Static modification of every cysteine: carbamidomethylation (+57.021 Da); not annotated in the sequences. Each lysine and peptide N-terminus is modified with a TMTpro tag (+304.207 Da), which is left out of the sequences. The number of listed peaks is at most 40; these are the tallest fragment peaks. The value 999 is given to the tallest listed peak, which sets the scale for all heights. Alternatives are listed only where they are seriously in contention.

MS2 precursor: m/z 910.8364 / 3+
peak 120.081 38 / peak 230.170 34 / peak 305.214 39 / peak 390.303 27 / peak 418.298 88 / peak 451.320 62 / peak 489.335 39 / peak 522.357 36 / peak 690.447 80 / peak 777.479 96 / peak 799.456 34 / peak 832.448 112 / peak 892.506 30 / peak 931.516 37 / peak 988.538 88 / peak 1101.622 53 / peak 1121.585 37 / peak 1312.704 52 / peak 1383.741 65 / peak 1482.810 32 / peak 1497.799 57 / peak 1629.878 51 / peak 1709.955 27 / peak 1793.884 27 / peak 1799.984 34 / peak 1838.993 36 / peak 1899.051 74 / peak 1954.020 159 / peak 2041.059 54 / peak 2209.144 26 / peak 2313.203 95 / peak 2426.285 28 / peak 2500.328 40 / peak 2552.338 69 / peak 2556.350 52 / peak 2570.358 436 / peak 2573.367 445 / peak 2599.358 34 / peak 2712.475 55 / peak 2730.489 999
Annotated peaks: no ion series assigned
Match: no reliable match
Neutral mass: 2729.487 Da

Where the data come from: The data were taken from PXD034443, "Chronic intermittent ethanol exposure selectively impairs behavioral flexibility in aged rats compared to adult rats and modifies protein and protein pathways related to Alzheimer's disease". The sample originates from Rattus norvegicus. Conditions of this sample: material: hippocampus; time: aged (70 weeks old at start); tmt mix: ethanol gavage and water gavage rats; fraction: 17. The protein sample was treated with trypsin for digestion. The spectra were recorded on Q Exactive HF.